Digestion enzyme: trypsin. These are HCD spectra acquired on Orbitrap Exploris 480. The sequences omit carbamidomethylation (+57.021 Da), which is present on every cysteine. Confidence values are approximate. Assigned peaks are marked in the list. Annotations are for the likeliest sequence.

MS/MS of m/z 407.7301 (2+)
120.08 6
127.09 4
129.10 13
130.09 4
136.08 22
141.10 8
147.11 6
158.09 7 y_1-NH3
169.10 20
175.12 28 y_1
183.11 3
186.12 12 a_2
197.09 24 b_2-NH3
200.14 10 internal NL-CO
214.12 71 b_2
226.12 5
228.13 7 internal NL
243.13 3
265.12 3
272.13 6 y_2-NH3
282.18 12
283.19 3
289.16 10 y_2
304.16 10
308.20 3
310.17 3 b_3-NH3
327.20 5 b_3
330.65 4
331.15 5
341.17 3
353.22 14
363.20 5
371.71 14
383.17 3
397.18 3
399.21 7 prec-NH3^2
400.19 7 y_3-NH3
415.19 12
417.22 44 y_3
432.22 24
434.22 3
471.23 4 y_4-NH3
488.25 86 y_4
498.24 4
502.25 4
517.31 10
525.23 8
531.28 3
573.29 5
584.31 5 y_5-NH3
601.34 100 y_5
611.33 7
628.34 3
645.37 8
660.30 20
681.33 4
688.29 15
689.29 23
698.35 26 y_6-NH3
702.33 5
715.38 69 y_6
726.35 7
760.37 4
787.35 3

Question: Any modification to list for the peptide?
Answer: No, there is none to report.

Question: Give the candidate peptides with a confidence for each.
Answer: VNLAQNR [99%]

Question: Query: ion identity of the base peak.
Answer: m/z: 601.34 | Ion: y_5 | Description: the last 5 residues (LAQNR), charge 1+